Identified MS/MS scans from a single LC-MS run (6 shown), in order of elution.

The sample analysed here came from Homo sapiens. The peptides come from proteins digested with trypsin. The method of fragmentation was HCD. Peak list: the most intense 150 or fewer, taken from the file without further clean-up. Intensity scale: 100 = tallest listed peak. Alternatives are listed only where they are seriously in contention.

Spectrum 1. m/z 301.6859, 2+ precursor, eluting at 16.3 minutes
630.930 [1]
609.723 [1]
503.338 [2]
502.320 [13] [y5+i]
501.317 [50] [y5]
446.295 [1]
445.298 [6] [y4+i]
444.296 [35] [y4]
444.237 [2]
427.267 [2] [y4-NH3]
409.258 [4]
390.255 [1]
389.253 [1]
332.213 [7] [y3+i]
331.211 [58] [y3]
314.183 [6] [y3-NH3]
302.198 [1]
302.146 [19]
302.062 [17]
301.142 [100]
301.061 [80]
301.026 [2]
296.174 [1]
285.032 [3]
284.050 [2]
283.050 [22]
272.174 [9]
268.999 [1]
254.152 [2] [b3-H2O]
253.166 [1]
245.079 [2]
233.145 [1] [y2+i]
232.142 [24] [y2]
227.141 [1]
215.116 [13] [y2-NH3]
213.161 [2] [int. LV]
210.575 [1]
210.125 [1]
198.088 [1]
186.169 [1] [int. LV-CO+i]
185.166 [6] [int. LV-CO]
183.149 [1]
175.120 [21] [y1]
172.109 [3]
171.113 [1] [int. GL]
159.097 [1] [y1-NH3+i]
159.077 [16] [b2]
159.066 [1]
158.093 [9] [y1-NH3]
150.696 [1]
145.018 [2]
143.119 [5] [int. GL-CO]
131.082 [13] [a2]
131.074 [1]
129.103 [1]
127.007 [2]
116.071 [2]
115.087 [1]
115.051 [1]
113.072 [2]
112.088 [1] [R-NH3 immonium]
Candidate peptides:
* TGLVGR | very high, 99%
Order not shown by the fragments: none

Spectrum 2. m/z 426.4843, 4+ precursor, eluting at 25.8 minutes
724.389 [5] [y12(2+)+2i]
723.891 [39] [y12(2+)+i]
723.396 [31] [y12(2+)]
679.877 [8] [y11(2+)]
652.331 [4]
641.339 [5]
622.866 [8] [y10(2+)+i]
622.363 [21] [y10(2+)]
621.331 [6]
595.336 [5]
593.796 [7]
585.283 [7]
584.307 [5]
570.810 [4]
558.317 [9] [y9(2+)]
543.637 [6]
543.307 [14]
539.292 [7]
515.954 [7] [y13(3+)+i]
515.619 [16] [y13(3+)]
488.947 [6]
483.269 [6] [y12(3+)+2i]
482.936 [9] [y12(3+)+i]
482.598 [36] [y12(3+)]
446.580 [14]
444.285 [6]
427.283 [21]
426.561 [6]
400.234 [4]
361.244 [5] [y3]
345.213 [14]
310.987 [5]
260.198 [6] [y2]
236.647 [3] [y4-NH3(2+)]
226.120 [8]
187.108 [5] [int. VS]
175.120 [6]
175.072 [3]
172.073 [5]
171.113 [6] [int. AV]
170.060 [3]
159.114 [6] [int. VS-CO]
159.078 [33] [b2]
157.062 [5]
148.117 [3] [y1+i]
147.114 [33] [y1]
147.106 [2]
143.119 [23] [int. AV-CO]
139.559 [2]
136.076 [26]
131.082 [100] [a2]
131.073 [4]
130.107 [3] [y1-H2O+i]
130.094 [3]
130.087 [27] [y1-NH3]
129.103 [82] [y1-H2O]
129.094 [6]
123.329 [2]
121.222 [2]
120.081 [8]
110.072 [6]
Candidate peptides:
* SAVSDKQDRLNQTLK | very high, 99%
Species: Homo sapiens; Order not shown by the fragments: S1-A2, Q7-Q12

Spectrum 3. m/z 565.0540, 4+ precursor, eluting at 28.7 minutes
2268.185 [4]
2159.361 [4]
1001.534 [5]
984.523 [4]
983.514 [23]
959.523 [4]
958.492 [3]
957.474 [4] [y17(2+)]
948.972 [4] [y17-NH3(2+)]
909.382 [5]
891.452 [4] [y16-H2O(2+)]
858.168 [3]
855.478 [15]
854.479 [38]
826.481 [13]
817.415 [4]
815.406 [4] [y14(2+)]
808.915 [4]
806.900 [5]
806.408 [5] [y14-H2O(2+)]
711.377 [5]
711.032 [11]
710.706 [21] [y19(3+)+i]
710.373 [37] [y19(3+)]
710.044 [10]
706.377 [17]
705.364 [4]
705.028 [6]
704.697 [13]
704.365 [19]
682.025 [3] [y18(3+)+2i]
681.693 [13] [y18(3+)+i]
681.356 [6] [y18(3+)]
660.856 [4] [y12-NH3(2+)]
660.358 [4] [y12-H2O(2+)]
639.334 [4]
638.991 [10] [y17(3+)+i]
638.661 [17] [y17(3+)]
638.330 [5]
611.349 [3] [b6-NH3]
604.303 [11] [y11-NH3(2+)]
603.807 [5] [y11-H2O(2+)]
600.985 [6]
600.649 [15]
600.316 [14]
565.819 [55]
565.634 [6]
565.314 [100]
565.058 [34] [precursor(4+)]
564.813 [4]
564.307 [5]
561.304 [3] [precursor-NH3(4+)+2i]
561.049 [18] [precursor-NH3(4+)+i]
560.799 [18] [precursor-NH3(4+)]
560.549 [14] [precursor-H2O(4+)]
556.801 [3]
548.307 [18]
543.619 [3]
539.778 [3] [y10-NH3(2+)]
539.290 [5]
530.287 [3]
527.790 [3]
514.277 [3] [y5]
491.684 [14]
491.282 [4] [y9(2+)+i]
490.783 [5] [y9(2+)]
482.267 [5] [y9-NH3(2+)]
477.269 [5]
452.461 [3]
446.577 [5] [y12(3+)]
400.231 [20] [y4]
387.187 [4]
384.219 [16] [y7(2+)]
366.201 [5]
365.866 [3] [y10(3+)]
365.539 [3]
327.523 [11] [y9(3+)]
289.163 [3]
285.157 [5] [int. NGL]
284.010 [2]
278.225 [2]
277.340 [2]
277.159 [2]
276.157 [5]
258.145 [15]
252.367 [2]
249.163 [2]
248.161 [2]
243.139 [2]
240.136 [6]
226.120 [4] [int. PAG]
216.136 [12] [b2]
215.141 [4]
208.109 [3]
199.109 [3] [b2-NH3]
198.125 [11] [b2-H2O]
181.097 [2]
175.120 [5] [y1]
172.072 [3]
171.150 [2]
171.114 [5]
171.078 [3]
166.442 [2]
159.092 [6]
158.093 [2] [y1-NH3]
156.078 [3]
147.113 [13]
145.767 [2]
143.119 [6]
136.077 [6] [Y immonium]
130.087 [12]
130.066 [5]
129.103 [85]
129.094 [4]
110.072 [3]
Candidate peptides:
* KSKNGLYEIEN[Deamidated]GRPRNPAGR | high, 85%
* KSKN[Deamidated]GLYEIENGRPRNPAGR | very low, 15%
Same sequence; the site is what is uncertain.
Species: Homo sapiens; Order not shown by the fragments: N4-L6, Y7-E8, I9-E10, G12-R13, P14-R15, P17-G19

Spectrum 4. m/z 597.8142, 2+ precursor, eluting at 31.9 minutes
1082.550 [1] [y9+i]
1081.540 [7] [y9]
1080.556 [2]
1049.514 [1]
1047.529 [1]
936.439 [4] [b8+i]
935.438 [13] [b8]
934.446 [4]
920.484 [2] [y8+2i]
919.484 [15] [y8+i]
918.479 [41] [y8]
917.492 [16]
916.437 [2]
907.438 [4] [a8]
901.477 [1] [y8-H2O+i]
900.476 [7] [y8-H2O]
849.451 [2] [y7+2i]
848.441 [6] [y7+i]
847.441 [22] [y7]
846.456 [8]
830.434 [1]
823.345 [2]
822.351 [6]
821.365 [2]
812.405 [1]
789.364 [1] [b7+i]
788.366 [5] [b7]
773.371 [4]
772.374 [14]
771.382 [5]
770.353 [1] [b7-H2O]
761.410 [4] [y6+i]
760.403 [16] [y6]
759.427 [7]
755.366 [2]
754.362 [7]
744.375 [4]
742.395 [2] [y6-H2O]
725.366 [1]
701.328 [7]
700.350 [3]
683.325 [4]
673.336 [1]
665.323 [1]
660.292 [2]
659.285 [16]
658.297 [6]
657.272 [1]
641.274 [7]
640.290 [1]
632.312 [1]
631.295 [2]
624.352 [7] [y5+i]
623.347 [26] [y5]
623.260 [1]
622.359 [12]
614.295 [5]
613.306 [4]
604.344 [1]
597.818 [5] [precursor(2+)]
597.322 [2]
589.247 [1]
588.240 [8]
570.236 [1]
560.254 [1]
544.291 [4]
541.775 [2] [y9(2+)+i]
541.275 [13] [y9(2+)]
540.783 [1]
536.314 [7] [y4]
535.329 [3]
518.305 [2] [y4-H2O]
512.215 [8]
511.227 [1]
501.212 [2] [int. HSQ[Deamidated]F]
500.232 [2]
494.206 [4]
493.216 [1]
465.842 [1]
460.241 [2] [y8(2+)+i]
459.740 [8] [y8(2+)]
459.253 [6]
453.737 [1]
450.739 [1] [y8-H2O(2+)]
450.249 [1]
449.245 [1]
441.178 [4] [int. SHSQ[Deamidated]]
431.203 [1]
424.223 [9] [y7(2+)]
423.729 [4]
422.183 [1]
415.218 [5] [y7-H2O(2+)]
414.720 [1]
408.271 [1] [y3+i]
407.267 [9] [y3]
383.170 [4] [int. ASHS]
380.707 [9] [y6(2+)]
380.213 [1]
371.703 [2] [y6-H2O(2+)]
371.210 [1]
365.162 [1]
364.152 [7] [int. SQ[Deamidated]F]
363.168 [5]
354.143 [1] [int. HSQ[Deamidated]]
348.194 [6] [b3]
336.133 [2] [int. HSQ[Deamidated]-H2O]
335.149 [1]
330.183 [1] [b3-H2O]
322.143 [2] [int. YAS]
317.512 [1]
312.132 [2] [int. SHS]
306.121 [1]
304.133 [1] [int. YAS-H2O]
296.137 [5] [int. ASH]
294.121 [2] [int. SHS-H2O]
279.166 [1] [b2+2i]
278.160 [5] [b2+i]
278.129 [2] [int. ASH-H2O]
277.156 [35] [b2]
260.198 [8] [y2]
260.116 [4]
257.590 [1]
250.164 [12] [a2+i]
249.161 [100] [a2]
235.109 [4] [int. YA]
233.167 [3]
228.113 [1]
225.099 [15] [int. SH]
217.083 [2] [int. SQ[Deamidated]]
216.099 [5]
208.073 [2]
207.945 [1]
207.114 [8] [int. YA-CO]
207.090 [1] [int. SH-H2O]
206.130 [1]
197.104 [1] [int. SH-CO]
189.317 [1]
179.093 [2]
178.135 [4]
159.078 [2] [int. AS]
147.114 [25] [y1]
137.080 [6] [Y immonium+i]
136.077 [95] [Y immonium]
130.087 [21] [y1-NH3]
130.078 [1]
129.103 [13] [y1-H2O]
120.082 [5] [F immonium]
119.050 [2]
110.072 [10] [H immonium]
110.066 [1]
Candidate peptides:
* LYASHSQ[Deamidated]FIK | very high, 99%
Species: Homo sapiens; Order not shown by the fragments: none

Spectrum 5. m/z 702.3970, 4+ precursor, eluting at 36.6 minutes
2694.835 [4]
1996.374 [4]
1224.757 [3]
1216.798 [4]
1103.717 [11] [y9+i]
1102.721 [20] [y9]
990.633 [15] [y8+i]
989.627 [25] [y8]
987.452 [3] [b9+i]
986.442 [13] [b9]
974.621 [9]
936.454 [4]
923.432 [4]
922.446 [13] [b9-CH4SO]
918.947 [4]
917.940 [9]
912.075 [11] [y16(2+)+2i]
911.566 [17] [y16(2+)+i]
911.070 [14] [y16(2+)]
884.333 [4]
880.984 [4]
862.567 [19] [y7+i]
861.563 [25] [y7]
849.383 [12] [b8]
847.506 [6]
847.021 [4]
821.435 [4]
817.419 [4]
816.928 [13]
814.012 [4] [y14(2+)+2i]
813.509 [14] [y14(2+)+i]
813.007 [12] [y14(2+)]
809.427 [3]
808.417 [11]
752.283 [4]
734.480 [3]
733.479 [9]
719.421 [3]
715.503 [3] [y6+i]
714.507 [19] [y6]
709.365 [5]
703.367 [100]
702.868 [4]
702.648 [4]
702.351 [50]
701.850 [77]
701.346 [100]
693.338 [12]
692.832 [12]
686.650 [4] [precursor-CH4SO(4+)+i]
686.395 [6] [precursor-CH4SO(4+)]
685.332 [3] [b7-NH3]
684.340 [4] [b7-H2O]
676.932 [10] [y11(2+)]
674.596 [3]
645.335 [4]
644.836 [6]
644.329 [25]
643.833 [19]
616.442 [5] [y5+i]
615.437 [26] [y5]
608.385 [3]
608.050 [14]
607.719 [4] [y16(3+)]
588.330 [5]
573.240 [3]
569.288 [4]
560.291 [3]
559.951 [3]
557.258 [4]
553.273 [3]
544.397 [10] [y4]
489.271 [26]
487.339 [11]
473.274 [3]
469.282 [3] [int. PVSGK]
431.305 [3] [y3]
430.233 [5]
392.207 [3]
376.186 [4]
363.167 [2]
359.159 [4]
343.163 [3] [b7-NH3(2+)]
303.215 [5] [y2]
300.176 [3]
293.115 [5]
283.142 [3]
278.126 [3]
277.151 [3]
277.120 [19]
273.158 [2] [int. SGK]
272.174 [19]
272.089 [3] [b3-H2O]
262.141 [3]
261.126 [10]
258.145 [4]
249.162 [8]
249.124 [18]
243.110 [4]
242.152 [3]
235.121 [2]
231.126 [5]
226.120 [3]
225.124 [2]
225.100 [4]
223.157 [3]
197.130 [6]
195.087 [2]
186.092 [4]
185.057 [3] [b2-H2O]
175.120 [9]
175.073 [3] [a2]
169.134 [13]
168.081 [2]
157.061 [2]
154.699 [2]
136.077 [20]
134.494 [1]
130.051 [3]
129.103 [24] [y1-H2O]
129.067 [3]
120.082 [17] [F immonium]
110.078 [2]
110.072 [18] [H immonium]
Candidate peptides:
* DSSGNKIM[Oxidation]HPVSGKHILQFVAIKRK | very high, 99%
Species: Homo sapiens; Order not shown by the fragments: D1-M8, P10-V11, S12-K14, H15-I16, R24-K25

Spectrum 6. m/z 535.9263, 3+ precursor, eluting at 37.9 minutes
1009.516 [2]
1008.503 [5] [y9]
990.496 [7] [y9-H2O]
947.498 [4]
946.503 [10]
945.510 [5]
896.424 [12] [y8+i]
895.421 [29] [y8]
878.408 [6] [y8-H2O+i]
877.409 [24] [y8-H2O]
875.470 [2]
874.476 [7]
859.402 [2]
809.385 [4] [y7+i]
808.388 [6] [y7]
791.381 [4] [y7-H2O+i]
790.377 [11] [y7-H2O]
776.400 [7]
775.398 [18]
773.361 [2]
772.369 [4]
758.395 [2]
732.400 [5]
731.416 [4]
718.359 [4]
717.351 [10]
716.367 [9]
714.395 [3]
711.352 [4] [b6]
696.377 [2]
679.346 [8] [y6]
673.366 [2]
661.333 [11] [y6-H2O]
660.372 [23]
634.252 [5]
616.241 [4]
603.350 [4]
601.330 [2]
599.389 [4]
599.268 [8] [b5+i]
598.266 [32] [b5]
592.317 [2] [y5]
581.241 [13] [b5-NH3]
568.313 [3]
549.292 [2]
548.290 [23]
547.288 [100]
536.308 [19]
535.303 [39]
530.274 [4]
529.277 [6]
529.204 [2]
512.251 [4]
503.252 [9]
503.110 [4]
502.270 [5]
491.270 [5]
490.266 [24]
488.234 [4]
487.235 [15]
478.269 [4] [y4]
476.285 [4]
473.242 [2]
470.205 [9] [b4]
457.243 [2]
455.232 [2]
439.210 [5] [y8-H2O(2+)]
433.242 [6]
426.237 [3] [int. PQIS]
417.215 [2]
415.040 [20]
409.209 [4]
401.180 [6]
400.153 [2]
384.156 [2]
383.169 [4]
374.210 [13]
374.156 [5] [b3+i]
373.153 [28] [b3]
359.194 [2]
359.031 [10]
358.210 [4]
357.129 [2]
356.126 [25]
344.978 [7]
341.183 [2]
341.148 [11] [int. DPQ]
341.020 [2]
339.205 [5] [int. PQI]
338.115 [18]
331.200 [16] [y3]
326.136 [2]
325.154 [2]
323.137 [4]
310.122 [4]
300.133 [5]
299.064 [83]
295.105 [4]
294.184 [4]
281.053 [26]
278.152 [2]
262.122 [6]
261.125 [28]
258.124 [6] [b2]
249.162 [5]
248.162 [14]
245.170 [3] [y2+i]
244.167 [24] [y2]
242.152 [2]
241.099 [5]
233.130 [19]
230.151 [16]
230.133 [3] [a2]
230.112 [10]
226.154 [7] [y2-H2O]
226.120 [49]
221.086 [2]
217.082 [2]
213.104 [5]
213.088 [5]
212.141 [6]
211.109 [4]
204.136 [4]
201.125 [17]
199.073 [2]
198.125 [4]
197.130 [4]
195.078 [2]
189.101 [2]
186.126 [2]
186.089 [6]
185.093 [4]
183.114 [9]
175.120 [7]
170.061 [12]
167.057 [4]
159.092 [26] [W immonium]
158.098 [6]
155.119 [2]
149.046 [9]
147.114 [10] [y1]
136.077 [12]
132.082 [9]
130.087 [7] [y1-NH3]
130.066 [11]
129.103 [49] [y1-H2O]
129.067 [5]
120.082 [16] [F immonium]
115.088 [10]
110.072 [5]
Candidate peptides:
* WADPQISESNFSPK | very high, 99%
Species: Homo sapiens; Order not shown by the fragments: W1-A2